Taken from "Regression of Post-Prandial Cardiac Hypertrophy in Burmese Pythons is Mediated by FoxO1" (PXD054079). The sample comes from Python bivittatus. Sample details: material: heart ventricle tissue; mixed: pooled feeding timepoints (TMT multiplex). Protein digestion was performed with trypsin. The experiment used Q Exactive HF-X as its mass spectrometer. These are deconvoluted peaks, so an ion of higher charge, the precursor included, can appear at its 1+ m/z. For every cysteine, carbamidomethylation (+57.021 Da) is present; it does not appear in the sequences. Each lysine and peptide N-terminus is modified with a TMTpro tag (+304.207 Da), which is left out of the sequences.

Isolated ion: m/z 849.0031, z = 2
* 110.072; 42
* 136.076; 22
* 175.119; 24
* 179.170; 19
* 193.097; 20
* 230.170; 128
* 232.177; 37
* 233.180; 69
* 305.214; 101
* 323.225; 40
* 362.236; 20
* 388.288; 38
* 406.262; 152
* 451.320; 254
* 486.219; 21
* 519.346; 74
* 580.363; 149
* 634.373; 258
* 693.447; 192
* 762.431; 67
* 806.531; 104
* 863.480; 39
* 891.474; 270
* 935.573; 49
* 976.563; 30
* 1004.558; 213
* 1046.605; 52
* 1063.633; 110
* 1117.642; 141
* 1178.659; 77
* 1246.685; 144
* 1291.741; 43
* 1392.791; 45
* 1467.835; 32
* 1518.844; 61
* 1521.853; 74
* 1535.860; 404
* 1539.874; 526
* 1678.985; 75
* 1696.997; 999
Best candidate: TIDQEILEK - very high
Mods: only the fixed ones
Calculated monoisotopic mass: 1695.9904 Da
Error: +0.7 ppm
Bonds covered: 8 of 8
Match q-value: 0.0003
Protein: N-acetylglucosamine-6-sulfatase (GNS, A0A9F2R1G9)
Protein positions: 499-507
Organism: Python bivittatus
Order taken from the database: none
Marked peaks: 305.214 is intact tag; 406.262 is b1; 451.320 is y1; 486.219 is int. IDQE; 519.346 is b2; 580.363 is y2; 634.373 is b3; 693.447 is y3; 762.431 is b4; 806.531 is y4; 863.480 is a5; 891.474 is b5; 935.573 is y5; 976.563 is a6; 1004.558 is b6; 1046.605 is y6-NH3; 1063.633 is y6; 1117.642 is b7; 1178.659 is y7; 1246.685 is b8; 1291.741 is y8; 1696.997 is precursor